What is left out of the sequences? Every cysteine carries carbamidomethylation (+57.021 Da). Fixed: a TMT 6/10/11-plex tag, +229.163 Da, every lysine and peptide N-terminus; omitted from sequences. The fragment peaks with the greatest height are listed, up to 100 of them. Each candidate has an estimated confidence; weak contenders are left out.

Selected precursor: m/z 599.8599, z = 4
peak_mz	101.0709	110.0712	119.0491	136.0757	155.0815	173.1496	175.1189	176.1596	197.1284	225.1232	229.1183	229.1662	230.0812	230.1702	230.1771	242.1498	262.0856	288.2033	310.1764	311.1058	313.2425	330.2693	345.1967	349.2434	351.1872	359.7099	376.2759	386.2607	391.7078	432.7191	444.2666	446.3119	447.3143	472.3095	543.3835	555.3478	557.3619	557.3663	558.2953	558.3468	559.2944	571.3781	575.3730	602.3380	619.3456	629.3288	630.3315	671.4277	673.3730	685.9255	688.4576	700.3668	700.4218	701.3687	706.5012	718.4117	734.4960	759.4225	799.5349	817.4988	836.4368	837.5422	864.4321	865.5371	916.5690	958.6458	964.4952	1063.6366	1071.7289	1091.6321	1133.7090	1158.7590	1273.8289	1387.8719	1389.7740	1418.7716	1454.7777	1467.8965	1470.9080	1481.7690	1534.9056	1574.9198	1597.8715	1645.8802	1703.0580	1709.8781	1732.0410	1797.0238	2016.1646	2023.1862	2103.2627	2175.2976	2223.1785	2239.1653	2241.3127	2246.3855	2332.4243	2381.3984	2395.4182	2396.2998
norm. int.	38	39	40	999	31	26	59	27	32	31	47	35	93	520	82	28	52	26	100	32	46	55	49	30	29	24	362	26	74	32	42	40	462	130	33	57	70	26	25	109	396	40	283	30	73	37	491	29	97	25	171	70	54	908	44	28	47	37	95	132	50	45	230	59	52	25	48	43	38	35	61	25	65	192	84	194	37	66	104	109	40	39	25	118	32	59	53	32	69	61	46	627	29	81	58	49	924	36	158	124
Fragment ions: 376.28 = y1, 958.65 = y4, 1071.73 = y5, 1158.76 = y6, 734.50 = b2, 865.54 = b3, 1091.63 = b5, 1467.90 = y9-CH4SO, 1732.04 = b9-CH4SO, 349.24 = a1, 706.50 = a2, 837.54 = a3, 1063.64 = a5, 101.07 = Imm-Q, 230.17 = tag ion
Best hit: FKMPEM(ox)SIKPQK - 90%
Mods: oxidation on M6
Calculated mass: 2395.4143 Da
Precursor mass error: -1.6 ppm
Cleavages seen: 7 of 11
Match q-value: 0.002
Protein's organism: Homo sapiens
Neutral mass: 2395.410 Da
Residues the ladder does not order: F1-K2, P4-E5, K9-Q11

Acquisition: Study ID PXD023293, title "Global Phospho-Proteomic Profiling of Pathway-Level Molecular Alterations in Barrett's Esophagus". Organism of origin: Homo sapiens. Conditions of this sample: material: esophageal biopsy; multiplexed: Barrett's esophagus, paired adjacent normal and non-Barrett's control biopsies. The enzyme used for digestion was trypsin. Source instrument: Q Exactive HF-X. The peak lists were processed by MaxQuant, which moves fragments of known charge to their 1+ m/z.